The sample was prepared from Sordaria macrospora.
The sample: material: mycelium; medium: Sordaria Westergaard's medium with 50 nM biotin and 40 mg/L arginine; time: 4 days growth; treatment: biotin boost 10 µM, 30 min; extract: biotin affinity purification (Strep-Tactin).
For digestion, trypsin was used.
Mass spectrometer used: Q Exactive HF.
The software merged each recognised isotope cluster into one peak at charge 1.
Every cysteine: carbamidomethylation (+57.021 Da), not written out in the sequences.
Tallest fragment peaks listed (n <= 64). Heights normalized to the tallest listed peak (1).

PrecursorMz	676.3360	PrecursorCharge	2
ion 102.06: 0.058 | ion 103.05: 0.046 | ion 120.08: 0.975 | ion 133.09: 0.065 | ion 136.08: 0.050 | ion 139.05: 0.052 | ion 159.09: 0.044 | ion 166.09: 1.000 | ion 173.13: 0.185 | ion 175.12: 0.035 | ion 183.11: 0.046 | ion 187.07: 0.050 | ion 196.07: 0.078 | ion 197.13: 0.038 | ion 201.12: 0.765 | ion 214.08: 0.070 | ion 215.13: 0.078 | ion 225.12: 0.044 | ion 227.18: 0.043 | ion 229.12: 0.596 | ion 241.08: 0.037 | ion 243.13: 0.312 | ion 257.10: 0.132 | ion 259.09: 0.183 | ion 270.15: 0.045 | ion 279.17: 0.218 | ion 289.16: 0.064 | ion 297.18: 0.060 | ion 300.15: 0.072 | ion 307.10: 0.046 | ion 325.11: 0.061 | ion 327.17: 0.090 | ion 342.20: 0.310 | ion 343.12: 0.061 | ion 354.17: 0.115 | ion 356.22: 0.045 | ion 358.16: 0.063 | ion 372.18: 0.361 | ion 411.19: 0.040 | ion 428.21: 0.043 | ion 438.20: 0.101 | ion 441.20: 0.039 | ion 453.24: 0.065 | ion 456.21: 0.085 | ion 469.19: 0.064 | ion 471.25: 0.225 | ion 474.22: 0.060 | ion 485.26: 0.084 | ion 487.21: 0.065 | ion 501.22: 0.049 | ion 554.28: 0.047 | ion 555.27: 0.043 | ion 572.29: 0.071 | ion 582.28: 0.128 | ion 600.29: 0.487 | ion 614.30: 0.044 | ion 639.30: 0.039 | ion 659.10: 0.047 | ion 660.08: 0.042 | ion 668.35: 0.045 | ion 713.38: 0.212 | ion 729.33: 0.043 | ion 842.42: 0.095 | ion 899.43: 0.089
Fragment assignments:
mz,ion
102.06,imm E
120.08,imm F
166.09,y(1)
187.07,internal-EG
201.12,a(2)
225.12,internal-LE-H2O
227.18,internal-LL
229.12,b(2)
241.08,internal-EE-H2O
243.13,internal-LE
259.09,internal-EE
279.17,y(2)
300.15,internal-IEG
342.20,b(3)
354.17,internal-LEE-H2O
356.22,internal-LLE
372.18,internal-LEE
453.24,y(4)
471.25,b(4)
485.26,internal-LLEE
501.22,internal-EEIE
572.29,a(5)
582.28,b(5)-H2O
600.29,b(5)
639.30,y(6)
713.38,b(6)
842.42,b(7)
899.43,b(8)
Top hit: DLLEEIEGSSLF
How sure: very strong
Calculated monoisotopic mass: 1350.6555 Da
Precursor error: +1.5 ppm
Share of listed intensity explained: 75%
Bonds covered: 9 of 11
Order not shown by the fragments: D1-L2